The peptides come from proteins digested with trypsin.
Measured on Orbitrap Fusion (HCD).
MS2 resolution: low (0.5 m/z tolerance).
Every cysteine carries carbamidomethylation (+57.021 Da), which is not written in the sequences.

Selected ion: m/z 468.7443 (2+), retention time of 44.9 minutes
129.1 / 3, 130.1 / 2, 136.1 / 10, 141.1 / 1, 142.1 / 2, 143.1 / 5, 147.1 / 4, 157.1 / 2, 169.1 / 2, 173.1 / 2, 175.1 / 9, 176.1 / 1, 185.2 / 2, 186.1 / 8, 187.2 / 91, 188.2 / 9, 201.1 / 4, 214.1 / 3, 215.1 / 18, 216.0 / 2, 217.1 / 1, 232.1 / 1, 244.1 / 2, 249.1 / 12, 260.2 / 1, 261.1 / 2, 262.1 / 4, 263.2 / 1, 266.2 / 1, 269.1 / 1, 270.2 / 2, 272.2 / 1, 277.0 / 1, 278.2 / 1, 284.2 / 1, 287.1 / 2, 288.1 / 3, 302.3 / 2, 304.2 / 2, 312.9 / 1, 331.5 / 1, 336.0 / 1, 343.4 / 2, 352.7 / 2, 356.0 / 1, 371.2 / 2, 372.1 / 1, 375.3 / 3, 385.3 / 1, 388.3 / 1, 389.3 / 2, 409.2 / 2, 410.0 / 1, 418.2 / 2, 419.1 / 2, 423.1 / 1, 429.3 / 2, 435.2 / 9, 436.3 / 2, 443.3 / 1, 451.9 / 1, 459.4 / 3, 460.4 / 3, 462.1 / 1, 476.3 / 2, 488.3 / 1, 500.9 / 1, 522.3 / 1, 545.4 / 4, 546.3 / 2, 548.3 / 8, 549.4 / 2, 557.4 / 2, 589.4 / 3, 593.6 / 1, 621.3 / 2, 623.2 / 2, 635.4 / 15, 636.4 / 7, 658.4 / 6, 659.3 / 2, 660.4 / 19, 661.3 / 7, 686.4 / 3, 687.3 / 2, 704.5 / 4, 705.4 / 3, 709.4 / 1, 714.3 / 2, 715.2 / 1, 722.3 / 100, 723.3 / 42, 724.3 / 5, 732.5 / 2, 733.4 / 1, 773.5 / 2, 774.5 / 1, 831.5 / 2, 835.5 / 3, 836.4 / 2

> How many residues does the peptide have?
8 residues long.

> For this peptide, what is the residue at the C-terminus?
Arginine, written R.

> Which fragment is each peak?
y1: 175.1
a2: 187.2
b2: 215.1
y2-NH3: 287.1
y2: 304.2
y3: 435.2
y3 iso1: 436.3
y4: 548.3
y4 iso1: 549.4
y5: 635.4
y5 iso1: 636.4
y6: 722.3
y6 iso1: 723.3
y7: 835.5

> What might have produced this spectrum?
TLSSLMER
Confidence: high, 99%